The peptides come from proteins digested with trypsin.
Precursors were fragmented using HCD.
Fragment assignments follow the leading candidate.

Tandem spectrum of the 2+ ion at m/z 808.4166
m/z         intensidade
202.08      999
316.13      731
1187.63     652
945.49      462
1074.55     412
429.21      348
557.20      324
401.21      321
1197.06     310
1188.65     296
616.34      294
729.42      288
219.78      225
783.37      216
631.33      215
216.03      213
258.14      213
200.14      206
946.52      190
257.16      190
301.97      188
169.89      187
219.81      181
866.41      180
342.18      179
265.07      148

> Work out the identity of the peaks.
616.34 = y5 | 729.42 = y6 +I | 945.49 = y8 +SE | 1074.55 = y9 +E | 1187.63 = y10 +L | 202.08 = b2 +SN | 316.13 = b3 +N | 429.21 = b4 +I | 257.16 = y2-H2O | 258.14 = y2-NH3 | 401.21 = a4 | 342.18 = internal-NNI | 1188.65 = y10 isotope

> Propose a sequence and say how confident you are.
SNNILESEINNIQK 0.99

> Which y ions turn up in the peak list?
y5, y6, y8, y9 and y10.

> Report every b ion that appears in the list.
b2, b3 and b4.

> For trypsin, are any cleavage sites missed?
There are none.